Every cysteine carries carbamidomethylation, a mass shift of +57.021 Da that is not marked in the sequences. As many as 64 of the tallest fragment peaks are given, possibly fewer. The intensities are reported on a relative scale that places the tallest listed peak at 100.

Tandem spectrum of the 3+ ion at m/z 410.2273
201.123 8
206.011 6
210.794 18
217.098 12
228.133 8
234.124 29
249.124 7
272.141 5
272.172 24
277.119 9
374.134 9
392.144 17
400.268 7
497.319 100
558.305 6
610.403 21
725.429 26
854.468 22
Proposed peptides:
1. INFEDIPKPR (confidence 99%)
Formula: C56H89N15O16; Mass error: -0.9 ppm; Share of listed intensity explained: 77%; Bond coverage: 8 of 9; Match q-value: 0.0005; Source protein: ATP-dependent Clp protease ATP-binding subunit ClpX (clpX, B1XN45); Position in protein: 72-81; Residues whose order the peaks leave open: P9-R10
Fragment ions:
497.32,y4
725.43,y6
272.17,y2
854.47,y7
610.40,y5
392.14,internal-FED
277.12,internal-FE
374.13,internal-FED-H2O
228.13,b2
249.12,internal-FE-CO
400.27,y3
558.31,y9^2+

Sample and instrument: Organisms in this study: Synechococcus sp. and Picosynechococcus sp. PCC 7002. The sample: strain: PCC 7002; material: cells; medium: A+ medium, 37 °C, continuous light; treatment: biotin-phenol 2.5 mM 30 min then H2O2 10 mM 1 min (APEX2 labelling); extract: streptavidin enrichment of biotinylated proteins, on-bead trypsin digest. The protease here was trypsin. The experiment used Q Exactive HF-X as its mass spectrometer. Fragment peaks have been charge-reduced to 1+ wherever their charge could be determined.